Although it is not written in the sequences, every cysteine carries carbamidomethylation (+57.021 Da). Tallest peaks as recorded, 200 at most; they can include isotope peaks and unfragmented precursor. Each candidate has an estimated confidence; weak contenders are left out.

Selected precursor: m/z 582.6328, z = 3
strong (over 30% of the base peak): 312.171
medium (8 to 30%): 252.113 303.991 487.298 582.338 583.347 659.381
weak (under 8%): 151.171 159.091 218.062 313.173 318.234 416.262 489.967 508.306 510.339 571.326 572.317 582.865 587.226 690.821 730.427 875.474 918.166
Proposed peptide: LTYEAFQYATAALQR
Reliability: 0.90
Elemental formula: C80H120N20O24; Intensity explained: 12%; Protein match: Regulator of microtubule dynamics protein 1 (rmdn1, A7MBU4); Protein's organism: Danio rerio; Measured neutral mass: 1744.877 Da
Peak annotations:
* 416.262 = y_3
* 487.298 = y_4
* 659.381 = y_6
* 730.427 = y_7
* 875.474 = y_8-H2O

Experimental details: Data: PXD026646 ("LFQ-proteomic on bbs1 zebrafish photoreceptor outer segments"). organism=Danio rerio. Conditions of this sample: material: photoreceptor outer segments (retina); genotype: wild type sibling; time: adult, 5 months; extract: sucrose gradient enriched outer segments. Proteins were digested with trypsin. The fragmentation method was HCD, and the measurements were made on Q Exactive HF.